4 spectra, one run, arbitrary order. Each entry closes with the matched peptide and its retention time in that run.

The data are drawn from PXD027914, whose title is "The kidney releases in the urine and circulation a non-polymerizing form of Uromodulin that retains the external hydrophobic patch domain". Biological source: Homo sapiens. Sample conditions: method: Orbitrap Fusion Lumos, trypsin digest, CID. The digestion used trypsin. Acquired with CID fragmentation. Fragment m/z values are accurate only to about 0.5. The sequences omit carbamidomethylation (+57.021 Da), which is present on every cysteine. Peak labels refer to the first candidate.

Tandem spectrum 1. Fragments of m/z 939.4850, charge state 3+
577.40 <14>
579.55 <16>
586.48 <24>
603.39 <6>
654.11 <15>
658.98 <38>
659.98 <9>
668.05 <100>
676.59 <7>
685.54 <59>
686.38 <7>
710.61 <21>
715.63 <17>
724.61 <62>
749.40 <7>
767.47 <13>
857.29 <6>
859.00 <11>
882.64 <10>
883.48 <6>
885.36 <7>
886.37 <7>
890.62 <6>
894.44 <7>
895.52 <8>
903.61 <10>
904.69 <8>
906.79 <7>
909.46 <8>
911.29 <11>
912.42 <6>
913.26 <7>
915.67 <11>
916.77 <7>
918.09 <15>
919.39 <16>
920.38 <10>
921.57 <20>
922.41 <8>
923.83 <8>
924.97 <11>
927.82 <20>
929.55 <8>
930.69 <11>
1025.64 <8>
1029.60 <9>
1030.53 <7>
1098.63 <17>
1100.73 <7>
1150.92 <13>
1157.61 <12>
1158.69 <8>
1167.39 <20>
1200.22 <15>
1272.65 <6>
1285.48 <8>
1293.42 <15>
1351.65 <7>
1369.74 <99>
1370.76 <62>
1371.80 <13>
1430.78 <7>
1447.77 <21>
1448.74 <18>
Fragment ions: [(579.55, "y11++"), (586.48, "b10++ or y16-H2O+++"), (603.39, "b5-H2O"), (668.05, "b11++"), (685.54, "y13++"), (724.61, "b12++"), (749.40, "y7-H2O"), (767.47, "y7"), (859.00, "b15++ or y23+++"), (882.64, "y8"), (883.48, "y8 13C"), (894.44, "b16++"), (929.55, "b8"), (1025.64, "b18++"), (1029.60, "y9"), (1030.53, "y9 13C"), (1098.63, "y20++"), (1100.73, "y10"), (1150.92, "b20++"), (1157.61, "y11"), (1158.69, "y11 13C"), (1167.39, "y21++"), (1200.22, "b21++"), (1272.65, "y12"), (1285.48, "b23++"), (1369.74, "y13"), (1370.76, "y13 13C"), (1430.78, "b12-NH3"), (1447.77, "b12"), (1448.74, "b12 13C")]
What it could be:
1. ELQLHGNHLEYIPDGAFDHLVGLTK | confident, 99%
tR = 116.8 min

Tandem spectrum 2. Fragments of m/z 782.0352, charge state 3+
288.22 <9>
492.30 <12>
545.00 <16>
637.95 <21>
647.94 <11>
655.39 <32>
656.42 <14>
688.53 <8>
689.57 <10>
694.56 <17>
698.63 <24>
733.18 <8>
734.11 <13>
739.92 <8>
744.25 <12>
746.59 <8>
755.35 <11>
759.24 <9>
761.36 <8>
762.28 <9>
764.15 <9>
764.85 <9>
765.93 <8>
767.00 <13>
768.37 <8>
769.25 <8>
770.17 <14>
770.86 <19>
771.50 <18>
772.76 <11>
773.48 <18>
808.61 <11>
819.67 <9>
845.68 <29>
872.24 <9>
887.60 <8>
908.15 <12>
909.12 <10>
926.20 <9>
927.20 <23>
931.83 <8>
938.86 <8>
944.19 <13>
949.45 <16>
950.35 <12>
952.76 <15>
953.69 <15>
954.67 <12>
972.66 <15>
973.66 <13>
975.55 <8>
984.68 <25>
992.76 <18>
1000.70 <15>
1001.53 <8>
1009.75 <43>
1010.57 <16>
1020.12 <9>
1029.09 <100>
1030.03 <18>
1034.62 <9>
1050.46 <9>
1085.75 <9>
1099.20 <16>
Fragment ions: [(492.30, "y3"), (647.94, "b10++"), (655.39, "y4"), (656.42, "y4 13C"), (698.63, "b11++"), (768.37, "y5-H2O"), (770.17, "y11++"), (845.68, "b13++"), (927.20, "b14++"), (949.45, "y6"), (950.35, "y6 13C"), (992.76, "b15++"), (1009.75, "y15++"), (1034.62, "b8"), (1050.46, "y7"), (1085.75, "b16++")]
What it could be:
1. YYILRPEVMETYMYMWR | confident, 99%
tR = 150.6 min

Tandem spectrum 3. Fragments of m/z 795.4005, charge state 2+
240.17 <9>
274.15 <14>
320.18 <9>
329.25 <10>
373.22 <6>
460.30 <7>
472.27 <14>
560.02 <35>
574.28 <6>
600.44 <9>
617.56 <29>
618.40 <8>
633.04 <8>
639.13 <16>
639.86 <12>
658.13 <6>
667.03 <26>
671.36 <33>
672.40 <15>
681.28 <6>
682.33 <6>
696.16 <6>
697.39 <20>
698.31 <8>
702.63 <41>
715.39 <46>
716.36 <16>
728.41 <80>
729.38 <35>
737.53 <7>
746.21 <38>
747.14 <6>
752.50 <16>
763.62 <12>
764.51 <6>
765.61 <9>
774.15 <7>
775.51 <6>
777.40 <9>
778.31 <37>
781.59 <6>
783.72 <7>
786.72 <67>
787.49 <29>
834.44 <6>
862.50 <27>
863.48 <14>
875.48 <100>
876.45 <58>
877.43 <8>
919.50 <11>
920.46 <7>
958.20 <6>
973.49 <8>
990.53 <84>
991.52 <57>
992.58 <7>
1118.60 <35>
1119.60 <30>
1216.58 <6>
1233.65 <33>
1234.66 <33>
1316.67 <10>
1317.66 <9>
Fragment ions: [(240.17, "b3-H2O"), (274.15, "y2"), (329.25, "a4"), (460.30, "y4"), (472.27, "b5"), (560.02, "y10++"), (574.28, "y5"), (600.44, "b6"), (617.56, "y11++"), (667.03, "y12++"), (671.36, "y6"), (672.40, "y6 13C"), (697.39, "b7-H2O"), (698.31, "b7-H2O 13C"), (702.63, "y13++"), (715.39, "b7"), (716.36, "b7 13C"), (728.41, "y7"), (729.38, "y7 13C"), (746.21, "y14++"), (786.72, "prec-H2O++"), (834.44, "a8"), (862.50, "b8"), (863.48, "b8 13C"), (875.48, "y8"), (876.45, "y8 13C"), (919.50, "b9"), (920.46, "b9 13C"), (973.49, "y9-NH3"), (990.53, "y9"), (991.52, "y9 13C"), (1118.60, "y10"), (1119.60, "y10 13C"), (1216.58, "y11-NH3"), (1233.65, "y11"), (1316.67, "b13"), (1317.66, "b13 13C")]
What it could be:
1. VSAVDKDFGPNGEVR | confident, 99%
tR = 33.4 min

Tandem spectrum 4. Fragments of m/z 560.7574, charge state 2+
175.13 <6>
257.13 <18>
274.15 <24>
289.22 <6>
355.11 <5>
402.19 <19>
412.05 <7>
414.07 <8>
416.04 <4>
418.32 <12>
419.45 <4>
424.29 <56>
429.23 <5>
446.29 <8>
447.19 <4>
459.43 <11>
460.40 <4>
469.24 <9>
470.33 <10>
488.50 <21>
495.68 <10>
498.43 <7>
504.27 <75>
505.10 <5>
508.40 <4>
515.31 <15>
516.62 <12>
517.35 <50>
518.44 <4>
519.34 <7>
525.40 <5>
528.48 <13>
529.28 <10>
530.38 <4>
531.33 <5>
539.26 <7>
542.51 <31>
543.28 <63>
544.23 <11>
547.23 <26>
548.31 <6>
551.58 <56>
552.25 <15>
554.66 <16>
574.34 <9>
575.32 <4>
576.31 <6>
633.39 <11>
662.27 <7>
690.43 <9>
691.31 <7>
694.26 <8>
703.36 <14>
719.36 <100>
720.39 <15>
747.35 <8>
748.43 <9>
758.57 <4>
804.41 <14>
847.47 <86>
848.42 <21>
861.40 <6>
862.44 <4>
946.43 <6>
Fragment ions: [(175.13, "y1"), (257.13, "b2-NH3"), (274.15, "b2"), (402.19, "b3"), (418.32, "y4"), (419.45, "y4 13C"), (424.29, "y8++"), (459.43, "b4"), (460.40, "b4 13C"), (504.27, "y9++"), (547.23, "y5"), (548.31, "y5 13C"), (551.58, "prec-H2O++"), (574.34, "b5"), (575.32, "b5 13C"), (662.27, "y6"), (703.36, "b6"), (719.36, "y7"), (720.39, "y7 13C"), (847.47, "y8"), (848.42, "y8 13C"), (946.43, "b9")]
What it could be:
1. ICKGDEGGER | confident, 99%
tR = 1.1 min